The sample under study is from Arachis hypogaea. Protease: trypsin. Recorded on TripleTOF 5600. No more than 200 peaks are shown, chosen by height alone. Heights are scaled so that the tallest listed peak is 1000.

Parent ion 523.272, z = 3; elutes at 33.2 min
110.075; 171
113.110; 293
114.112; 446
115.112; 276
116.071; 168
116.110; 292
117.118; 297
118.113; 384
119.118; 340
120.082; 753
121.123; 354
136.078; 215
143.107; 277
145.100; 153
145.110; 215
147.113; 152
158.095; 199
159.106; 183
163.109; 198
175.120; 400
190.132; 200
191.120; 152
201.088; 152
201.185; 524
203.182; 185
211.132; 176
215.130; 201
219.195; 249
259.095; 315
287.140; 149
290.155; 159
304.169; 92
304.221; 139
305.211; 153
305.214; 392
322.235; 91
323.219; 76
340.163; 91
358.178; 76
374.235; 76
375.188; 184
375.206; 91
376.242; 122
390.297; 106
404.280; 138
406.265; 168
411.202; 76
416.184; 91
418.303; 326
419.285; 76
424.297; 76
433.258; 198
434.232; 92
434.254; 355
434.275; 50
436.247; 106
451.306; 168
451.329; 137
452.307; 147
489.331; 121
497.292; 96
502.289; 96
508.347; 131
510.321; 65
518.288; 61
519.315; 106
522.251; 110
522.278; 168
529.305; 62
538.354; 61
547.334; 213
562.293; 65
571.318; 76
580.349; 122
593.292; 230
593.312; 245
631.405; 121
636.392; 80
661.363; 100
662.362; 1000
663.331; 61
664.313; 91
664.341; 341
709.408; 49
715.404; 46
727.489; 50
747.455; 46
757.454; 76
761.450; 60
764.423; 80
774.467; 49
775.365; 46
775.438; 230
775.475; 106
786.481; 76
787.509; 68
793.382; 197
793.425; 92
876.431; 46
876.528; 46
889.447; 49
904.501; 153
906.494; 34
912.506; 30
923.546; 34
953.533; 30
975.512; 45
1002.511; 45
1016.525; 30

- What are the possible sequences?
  {"[+304.2054]-ELDLEAAFAER": "high, 99%"}

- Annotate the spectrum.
  113.110 [reporter ion] | 114.112 [reporter ion] | 115.112 [reporter ion] | 116.110 [reporter ion] | 117.118 [reporter ion] | 118.113 [reporter ion] | 119.118 [reporter ion] | 158.095 [y1-NH3] | 175.120 [y1] | 287.140 [y2-NH3] | 305.211 [cleaved tag] | 358.178 [y3-NH3] | 406.265 [a1] | 434.254 [b1] | 547.334 [b2] | 593.312 [y5] | 662.362 [b3] | 664.341 [y6] | 747.455 [a4] | 757.454 [b4-H2O] | 775.365 [y7-H2O] | 775.438 [b4] | 793.382 [y7] | 889.447 [y8-NH3] | 904.501 [b5] | 975.512 [b6]

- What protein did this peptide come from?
  S1 motif domain-containing protein (Ahy_B08g088987, A0A444XWG2), residues 474 to 484; the same sequence is also encoded elsewhere (other genes: 1).